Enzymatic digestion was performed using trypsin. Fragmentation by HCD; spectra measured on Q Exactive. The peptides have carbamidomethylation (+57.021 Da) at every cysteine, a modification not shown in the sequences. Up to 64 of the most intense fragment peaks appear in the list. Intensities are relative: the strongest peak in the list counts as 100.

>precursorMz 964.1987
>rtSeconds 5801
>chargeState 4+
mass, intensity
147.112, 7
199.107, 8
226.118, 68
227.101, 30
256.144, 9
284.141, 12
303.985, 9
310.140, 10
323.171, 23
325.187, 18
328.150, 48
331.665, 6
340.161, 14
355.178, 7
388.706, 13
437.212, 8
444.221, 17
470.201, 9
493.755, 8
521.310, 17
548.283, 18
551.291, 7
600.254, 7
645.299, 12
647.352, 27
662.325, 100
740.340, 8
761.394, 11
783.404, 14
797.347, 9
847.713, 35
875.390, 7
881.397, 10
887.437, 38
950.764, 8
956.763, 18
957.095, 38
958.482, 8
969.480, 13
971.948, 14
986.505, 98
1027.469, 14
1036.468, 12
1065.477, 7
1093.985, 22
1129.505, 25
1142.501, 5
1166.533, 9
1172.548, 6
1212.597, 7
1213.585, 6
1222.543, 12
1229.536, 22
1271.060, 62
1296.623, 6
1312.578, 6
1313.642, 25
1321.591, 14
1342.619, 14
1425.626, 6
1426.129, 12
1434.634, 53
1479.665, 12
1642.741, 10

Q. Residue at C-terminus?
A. K, that is, lysine.

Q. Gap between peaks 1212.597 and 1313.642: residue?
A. Gap: 101.045 | Match: threonine (T) | Residue mass: 101.048

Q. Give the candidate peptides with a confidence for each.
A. NPQPPQPQVPETPWADEGGSVYHLSDEDFDQFVK
Probability: 95%
Close rivals: none found

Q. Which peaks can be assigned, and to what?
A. 662.325: b6 | 986.505: b9 | 226.118: PQ internal | 1271.060: y22²⁺ | 1434.634: y25²⁺ | 328.150: PET internal | 887.437: b8 | 957.095: y25³⁺ isotope | 847.713: y22³⁺ | 227.101: PE internal | 647.352: PPQPQV internal | 1129.505: y20²⁺ | 1313.642: b12 | 323.171: PQP internal | 1229.536: y10 | 1093.985: y19²⁺ | 956.763: y25³⁺ | 325.187: PQV internal | 548.283: PQPPQ internal | 521.310: y4 | 1342.619: y11 | 340.161: b3 | 1027.469: y8 | 1321.591: y23²⁺ | 971.948: y17²⁺ | 783.404: y6 | 969.480: b9-NH3 | 645.299: b6-NH3 | 1036.468: y18²⁺ | 1479.665: y12 | 284.141: PW internal | 1426.129: y25-NH3²⁺ | 1222.543: y21²⁺ | 881.397: y23³⁺ | 310.140: PET-H2O internal | 1642.741: y13 | 256.144: PW-CO internal | 470.201: PWAD internal | 437.212: b4 | 199.107: TP internal | 740.340: y12²⁺ | 355.178: PWA internal | 1212.597: b11 | 147.112: y1 | 1312.578: y23-H2O²⁺ | 1425.626: y25-H2O²⁺ | 1296.623: b12-NH3 | 1142.501: y9